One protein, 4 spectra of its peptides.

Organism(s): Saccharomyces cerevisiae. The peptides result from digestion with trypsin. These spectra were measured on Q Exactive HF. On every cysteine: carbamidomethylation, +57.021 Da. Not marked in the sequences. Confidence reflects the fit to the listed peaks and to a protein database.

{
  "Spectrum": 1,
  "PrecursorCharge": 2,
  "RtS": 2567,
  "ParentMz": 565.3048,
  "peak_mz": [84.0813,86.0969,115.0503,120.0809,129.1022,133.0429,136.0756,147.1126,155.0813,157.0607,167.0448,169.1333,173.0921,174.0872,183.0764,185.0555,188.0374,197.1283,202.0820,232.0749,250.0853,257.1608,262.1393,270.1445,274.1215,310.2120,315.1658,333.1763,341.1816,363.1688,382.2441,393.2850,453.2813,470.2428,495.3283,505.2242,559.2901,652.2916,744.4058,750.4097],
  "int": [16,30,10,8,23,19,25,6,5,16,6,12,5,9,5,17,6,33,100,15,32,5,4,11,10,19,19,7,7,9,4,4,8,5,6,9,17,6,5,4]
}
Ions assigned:
y2 +CA: 250.0853
y3 +I: 363.1688
y5 +PV: 559.2901
y7 +GK: 744.4058
b2 +SN: 202.0820
b3 +L: 315.1658
y2-H2O: 232.0749
b2-NH3: 185.0555
b8-NH3: 750.4097
a2: 174.0872
int(PV-CO): 169.1333
int(PV): 197.1283
int(AGK): 257.1608
int(IC): 274.1215
int(PVI): 310.2120
int(GKPV): 382.2441
int(PVIC): 470.2428
Imm-K-NH3: 84.0813
Imm-L/I: 86.0969
Imm-C(cam): 133.0429
Interpretation: SNLAGKPVICA (0.99)

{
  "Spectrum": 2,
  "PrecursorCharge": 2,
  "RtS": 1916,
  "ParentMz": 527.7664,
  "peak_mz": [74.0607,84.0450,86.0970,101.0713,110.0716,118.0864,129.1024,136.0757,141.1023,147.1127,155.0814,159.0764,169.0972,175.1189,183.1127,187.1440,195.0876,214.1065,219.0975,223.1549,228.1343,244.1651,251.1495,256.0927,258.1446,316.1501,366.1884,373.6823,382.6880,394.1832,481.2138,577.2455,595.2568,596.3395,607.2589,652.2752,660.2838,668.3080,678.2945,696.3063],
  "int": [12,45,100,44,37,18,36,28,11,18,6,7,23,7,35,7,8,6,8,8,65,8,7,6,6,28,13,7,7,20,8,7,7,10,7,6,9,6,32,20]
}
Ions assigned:
y1 +V: 118.0864
b5: 394.1832
b6 +S: 481.2138
b7 +N: 595.2568
b8 +T: 696.3063
y2-H2O: 228.1343
b7-H2O: 577.2455
b8-H2O: 678.2945
a2: 101.0713
a5: 366.1884
a8: 668.3080
Imm-T: 74.0607
Imm-Q-NH3: 84.0450
Imm-L/I: 86.0970
Imm-H: 110.0716
Interpretation: AGAGHSNTLQV (0.99)

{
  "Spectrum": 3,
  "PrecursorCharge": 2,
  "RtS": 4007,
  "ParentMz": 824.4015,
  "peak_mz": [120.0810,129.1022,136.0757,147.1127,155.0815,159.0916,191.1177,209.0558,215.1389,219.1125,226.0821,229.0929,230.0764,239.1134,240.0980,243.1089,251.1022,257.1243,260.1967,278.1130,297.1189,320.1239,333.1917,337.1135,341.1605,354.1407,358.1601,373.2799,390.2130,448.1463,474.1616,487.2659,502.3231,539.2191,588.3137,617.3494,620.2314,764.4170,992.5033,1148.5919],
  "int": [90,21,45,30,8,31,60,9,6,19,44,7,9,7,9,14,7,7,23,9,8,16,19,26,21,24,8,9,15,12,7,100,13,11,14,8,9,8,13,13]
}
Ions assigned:
y1 +K: 147.1127
y2 +L: 260.1967
y3 +I: 373.2799
y4 +E: 502.3231
y5 +D: 617.3494
y6 +F: 764.4170
y8 +NN: 992.5033
y10 +GV: 1148.5919
y1-H2O: 129.1022
b2-H2O: 226.0821
b3-H2O: 354.1407
b5-H2O: 539.2191
int(DEI): 358.1601
Imm-F: 120.0810
Interpretation: ENQQGVNNFDEILK (0.99)

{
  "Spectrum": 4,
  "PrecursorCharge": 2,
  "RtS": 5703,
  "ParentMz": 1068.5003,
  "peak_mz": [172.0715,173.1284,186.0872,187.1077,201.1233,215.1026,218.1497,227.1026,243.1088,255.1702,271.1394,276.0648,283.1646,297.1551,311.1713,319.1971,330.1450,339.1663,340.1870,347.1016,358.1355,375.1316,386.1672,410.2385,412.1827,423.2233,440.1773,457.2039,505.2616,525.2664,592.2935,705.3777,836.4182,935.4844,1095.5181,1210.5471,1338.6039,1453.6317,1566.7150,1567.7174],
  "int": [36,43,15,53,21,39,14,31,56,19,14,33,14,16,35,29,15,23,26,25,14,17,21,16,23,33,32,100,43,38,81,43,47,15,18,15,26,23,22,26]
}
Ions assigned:
y2 +AK: 218.1497
y3 +T: 319.1971
y5 +GE: 505.2616
y6 +S: 592.2935
y7 +L: 705.3777
y8 +M: 836.4182
y9 +V: 935.4844
y10 +C: 1095.5181
y11 +D: 1210.5471
y13 +GA: 1338.6039
y14 +D: 1453.6317
y15 +L: 1566.7150
b2 +DV: 215.1026
b4 +GN: 386.1672
b5 +A: 457.2039
y2-NH3: 201.1233
b5-NH3: 440.1773
a2: 187.1077
int(GN): 172.0715
int(NA): 186.0872
int(GNA): 243.1088
int(VGN): 271.1394
int(DC): 276.0648
int(ADC): 347.1016
int(DCV): 375.1316
y15+i: 1567.7174
Interpretation: DVGNAILDGADCVMLSGETAK (0.99)

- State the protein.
  Pyruvate kinase 1 (CDC19, P00549).

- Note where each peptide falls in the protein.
  ENQQGVNNFDEILK (242-255), SNLAGKPVICA (287-297), DVGNAILDGADCVMLSGETAK (317-337), AGAGHSNTLQV (487-497).

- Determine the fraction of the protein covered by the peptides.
  57/500 residues (11%).